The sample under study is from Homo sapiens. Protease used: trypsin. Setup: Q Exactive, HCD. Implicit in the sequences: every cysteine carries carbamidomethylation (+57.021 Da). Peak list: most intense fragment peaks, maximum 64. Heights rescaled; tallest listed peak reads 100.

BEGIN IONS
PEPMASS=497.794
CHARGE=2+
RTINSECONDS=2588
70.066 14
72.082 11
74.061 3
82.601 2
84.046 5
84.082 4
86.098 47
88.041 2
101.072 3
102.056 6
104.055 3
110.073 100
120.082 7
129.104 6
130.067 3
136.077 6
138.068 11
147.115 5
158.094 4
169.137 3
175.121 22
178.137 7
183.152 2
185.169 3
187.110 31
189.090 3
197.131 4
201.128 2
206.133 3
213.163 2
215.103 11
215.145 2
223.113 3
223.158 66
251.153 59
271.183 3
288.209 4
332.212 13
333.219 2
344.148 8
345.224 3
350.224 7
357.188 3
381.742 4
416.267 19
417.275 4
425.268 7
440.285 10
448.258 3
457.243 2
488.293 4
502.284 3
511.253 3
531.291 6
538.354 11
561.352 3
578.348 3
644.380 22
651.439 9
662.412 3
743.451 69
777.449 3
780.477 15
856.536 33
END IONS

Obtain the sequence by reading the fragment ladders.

Precursor at m/z 497.794 and 2+, hence neutral mass 993.573 Da.

y ladder from the C-terminus, baseline water + proton = 19.018:
y1 175.121: +156.103 = R
y2 288.209: +113.088 = L/I
y3 425.268: +137.059 = H
y4 538.354: +113.086 = L/I
y5 651.439: +113.085 = L/I
y6 780.477: +129.038 = E
MH+ - last y ion: 214.10 = maybe D + V; order not shown

Start at 1.007 (a proton) and follow the b series from the N-terminus:
b2 215.103: +214.096 = maybe D + V; order not shown
b3 344.148: +129.045 = E
b4 457.243: +113.095 = L/I

Combined: [gap 214.096]ELLHLR. These steps give only the mass of each gap. Read L as L or I.

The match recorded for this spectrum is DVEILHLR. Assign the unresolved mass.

214.096 = DV (calculated 214.095)
Its calculated mass is 993.561 Da, and the precursor gives 993.573.

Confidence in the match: high
Identified fragments: 72.082 immonium V | 84.046 immonium E-H2O | 86.098 immonium L/I | 88.041 a1 | 102.056 immonium E | 110.073 immonium H | 158.094 y1-NH3 | 175.121 y1 | 187.110 a2 | 215.103 b2 | 271.183 y2-NH3 | 288.209 y2 | 344.148 b3 | 381.742 y6-H2O++ | 425.268 y3 | 440.285 y7++ | 457.243 b4 | 538.354 y4 | 651.439 y5 | 780.477 y6